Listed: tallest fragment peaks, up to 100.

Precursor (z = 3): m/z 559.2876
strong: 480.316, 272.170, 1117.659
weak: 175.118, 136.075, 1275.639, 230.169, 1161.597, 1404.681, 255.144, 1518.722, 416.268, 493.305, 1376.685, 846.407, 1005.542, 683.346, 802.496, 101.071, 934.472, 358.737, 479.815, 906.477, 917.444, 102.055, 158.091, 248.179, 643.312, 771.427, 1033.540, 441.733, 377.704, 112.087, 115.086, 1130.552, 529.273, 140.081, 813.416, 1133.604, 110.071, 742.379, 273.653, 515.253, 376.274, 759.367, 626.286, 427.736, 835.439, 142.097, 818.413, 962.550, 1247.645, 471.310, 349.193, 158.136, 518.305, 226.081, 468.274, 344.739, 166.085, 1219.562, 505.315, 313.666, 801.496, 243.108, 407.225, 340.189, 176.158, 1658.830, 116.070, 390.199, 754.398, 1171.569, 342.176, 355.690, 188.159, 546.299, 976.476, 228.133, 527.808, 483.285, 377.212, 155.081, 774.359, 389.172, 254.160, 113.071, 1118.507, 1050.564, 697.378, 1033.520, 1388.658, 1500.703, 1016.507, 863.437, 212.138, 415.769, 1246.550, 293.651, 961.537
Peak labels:
175.118: y1
272.170: y2
515.253: y4
643.312: y5
742.379: y6
813.416: y7
976.476: y8
1130.552: y10
390.199: b1
546.299: b2
273.653: b2++
863.437: b5
934.472: b6
1033.540: b7
1161.597: b8
1275.639: b9
1404.681: b10
158.091: y1-NH3
254.160: y2-H2O
255.144: y2-NH3
626.286: y5-NH3
529.273: b2-NH3
313.666: b3-NH3++
683.346: b4-NH3
342.176: b4-NH3++
846.407: b5-NH3
917.444: b6-NH3
1016.507: b7-NH3
518.305: a2
835.439: a5
906.477: a6
1005.542: a7
1133.604: a8
1247.645: a9
1376.685: a10
155.081: int PG
228.133: int VQ
243.108: int QN
101.071: imm(Q)
102.055: imm(E)
112.087: imm(R-NH3)
136.075: imm(Y)
230.169: tag ion
Proposed sequence: [TMT6plex]-C[Carbamidomethyl]RPGYAVQNEPR
Estimated probability: 0.99
PTMs: a TMT 6/10/11-plex tag on the N-terminus and carbamidomethylation on C1; Monoisotopic mass: 1674.8463 Da; Error: -3.2 ppm; Share of listed intensity explained: 52%; Protein match: Uncharacterized protein (NEMVEDRAFT_v1g224395, A7TA59); Residues: 3-14; Protein's organism: Nematostella vectensis

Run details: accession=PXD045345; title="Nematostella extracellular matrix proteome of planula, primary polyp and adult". The sample analysed here came from Nematostella vectensis. Experimental condition: material: decellularized mesoglea (extracellular matrix). Proteins were cut into peptides with trypsin. Mass spectrometer used: Q Exactive.